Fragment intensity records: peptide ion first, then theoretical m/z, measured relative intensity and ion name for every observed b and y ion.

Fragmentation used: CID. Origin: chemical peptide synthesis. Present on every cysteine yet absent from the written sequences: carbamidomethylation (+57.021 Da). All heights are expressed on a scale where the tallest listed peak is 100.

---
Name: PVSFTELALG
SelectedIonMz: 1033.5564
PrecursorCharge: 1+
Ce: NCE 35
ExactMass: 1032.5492
msms:
  - [958.52, 100, "b9"]
  - [845.44, 68, "b8"]
  - [774.40, 18, "b7"]
  - [661.32, 6, "b6"]
  - [532.28, 2, "b5"]
  - [603.33, 1, "y6"]

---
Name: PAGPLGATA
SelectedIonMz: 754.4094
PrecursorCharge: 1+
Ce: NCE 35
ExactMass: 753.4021
msms:
  - [564.31, 100, "b7"]
  - [586.32, 65, "y7"]
  - [665.36, 53, "b8"]
  - [436.26, 35, "b5"]
  - [493.28, 29, "b6"]
  - [529.30, 20, "y6"]
  - [657.36, 6, "y8"]
  - [323.17, 3, "b4"]
  - [226.12, 2, "b3"]
  - [319.16, 2, "y4"]

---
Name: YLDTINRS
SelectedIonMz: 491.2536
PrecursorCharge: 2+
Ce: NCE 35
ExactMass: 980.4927
msms:
  - [705.35, 100, "y6"]
  - [277.15, 35, "b2"]
  - [376.19, 28, "y3"]
  - [590.33, 18, "y5"]
  - [438.73, 16, "b7(2+)"]
  - [392.18, 15, "b3"]
  - [606.31, 9, "b5"]
  - [818.44, 3, "y7"]
  - [262.15, 2, "y2"]
  - [245.14, 1, "y4(2+)"]
  - [409.72, 1, "y7(2+)"]
  - [720.36, 1, "b6"]

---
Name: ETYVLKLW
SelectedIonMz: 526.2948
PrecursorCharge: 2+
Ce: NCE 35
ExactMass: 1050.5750
msms:
  - [446.28, 100, "y3"]
  - [559.36, 63, "y4"]
  - [205.10, 25, "y1"]
  - [318.18, 14, "y2"]
  - [658.43, 14, "y5"]
  - [821.49, 14, "y6"]
  - [411.25, 12, "y6(2+)"]
  - [847.49, 10, "b7"]
  - [493.23, 5, "b4"]
  - [606.31, 5, "b5"]
  - [231.10, 4, "b2"]
  - [329.72, 4, "y5(2+)"]
  - [424.25, 4, "b7(2+)"]
  - [461.77, 4, "y7(2+)"]
  - [734.41, 3, "b6"]
  - [394.16, 2, "b3"]